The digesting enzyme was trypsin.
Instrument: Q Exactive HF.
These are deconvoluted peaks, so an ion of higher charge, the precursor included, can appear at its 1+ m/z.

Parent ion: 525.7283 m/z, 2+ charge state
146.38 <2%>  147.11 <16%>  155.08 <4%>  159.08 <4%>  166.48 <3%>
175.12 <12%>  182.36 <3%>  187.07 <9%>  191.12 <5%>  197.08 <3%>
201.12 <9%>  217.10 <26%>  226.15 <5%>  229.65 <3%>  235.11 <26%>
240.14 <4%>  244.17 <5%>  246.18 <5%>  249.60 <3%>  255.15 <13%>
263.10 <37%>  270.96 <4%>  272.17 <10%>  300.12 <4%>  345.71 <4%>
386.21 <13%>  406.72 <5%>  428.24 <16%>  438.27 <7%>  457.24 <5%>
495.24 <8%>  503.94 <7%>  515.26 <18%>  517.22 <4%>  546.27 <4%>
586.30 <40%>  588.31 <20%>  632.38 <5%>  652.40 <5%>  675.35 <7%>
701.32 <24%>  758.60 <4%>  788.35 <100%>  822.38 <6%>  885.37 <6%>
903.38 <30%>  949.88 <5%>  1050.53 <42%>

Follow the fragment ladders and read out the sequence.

The neutral mass of the precursor (m/z 525.7283, 2+) is 1049.442 Da.

We read the y series from the C-terminus, starting from water plus a proton (19.018):
y1 175.12: +156.10 = R
y2 272.17: +97.05 = P
y3 386.21: +114.04 = N
y4 515.26: +129.05 = E
y5 586.30: +71.04 = A
y6 701.32: +115.02 = D
y7 788.35: +87.03 = S
y8 903.38: +115.03 = D
MH+ minus the last y ion: 147.07 = F

The spectrum matches FDSDAENPR, whose calculated mass is 1049.441 Da.

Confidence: near certain
Identified fragments: 788.35 = y7; 586.30 = y5; 263.10 = b2; 903.38 = y8; 235.11 = a2; 701.32 = y6; 515.26 = y4; 255.15 = y2-NH3; 386.21 = y3; 175.12 = y1; 272.17 = y2; 187.07 = int(DA); 885.37 = y8-H2O; 159.08 = int(DA-CO); 517.22 = precursor-NH3++